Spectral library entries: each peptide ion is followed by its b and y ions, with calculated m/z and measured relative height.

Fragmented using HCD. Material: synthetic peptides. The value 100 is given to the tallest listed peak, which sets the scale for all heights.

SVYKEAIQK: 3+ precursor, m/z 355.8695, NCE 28
147.113	30	y1
187.108	27	b2
275.171	27	y2
358.719	32	y6++
388.255	15	y3
440.250	58	y7++
459.293	25	y4
489.785	5	y8++
588.335	100	y5
678.346	5	b6
716.430	45	y6
879.493	8	y7

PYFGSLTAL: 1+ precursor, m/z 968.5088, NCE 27
203.139	4	y2
261.123	100	b2
304.187	10	y3
408.192	67	b3
465.213	76	b4
552.245	97	b5
665.329	84	b6
708.393	30	y7
766.377	81	b7
837.414	77	b8

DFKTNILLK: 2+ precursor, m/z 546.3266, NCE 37
147.113	97	y1
260.197	68	y2
263.103	7	b2
373.281	30	y3
391.198	6	b3
415.279	34	y7++
486.365	10	y4
488.813	16	y8++
492.245	9	b4
600.408	19	y5
606.288	28	b5
701.456	100	y6
719.372	43	b6
829.551	40	y7
832.456	12	b7
945.540	1	b8

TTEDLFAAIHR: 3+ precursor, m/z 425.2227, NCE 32
156.593	4	y2++
175.119	25	y1
203.103	34	b2
213.135	6	y3++
248.653	8	y4++
284.172	8	y5++
312.178	41	y2
357.706	11	y6++
414.248	3	y7++
425.262	51	y3
447.172	8	b4
471.761	3	y8++
496.299	77	y4
536.283	2	y9++
560.256	3	b5
567.336	100	y5
714.405	52	y6
827.489	10	y7
942.516	9	y8

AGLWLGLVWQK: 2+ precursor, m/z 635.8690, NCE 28
147.113	9	y1
242.150	15	b3
275.171	8	y2
428.229	31	b4
461.251	25	y3
515.298	10	y8++
541.313	18	b5
560.319	15	y4
571.840	2	y9++
598.335	5	b6
673.403	8	y5
711.419	5	b7
730.425	100	y6
810.487	4	b8
843.509	57	y7
996.567	2	b9
1029.588	24	y8
1124.625	1	b10

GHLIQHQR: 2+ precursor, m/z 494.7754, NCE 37
175.119	22	y1
195.088	100	b2
303.178	7	y2
308.172	33	b3
440.236	12	y3
466.265	3	y7++
568.295	24	y4
681.379	51	y5
794.463	58	y6